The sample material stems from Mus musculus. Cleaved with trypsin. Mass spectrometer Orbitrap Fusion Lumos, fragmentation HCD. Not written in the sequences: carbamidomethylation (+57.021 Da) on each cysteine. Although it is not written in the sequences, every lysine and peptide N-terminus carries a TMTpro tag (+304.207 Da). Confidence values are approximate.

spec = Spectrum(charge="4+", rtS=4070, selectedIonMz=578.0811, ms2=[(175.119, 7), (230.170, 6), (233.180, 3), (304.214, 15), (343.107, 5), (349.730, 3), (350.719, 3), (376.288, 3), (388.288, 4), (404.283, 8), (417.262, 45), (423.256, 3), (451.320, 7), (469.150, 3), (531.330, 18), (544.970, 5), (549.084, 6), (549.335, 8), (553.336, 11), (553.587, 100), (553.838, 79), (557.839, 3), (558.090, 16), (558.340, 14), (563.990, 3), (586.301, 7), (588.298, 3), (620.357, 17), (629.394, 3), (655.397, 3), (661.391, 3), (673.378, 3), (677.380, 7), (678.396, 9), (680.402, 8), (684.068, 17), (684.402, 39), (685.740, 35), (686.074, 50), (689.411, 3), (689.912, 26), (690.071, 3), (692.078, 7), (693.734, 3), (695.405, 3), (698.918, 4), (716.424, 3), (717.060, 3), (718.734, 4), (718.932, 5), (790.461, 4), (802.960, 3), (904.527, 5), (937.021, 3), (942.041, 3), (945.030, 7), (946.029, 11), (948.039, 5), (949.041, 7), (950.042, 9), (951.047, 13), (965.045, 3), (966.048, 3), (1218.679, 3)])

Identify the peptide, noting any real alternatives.
VTDGISKS[Phospho]PEKR (prob. 95%)

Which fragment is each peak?
| m/z | ion |
|---|---|
| 175.119 | y1 |
| 304.214 | y2++ |
| 376.288 | a1 |
| 404.283 | b1 |
| 417.262 | y4++ |
| 553.587 | precursor-H3PO4++++ |
| 553.838 | precursor-H3PO4++++ isotope |
| 563.990 | y9+++ |
| 620.357 | b3 |
| 655.397 | b7++ |
| 677.380 | b4 |
| 689.912 | b8-H3PO4++ |
| 790.461 | b5 |
| 802.960 | b10-H3PO4++ |
| 904.527 | y11-H3PO4++ |

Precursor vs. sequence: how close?
The m/z calculates to 578.0816, so the error is -0.9 ppm.

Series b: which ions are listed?
b1, b3, b4, b5 and b7.

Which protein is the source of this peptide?
Microtubule-associated protein 2 (Map2, P20357), residues 1532 to 1543.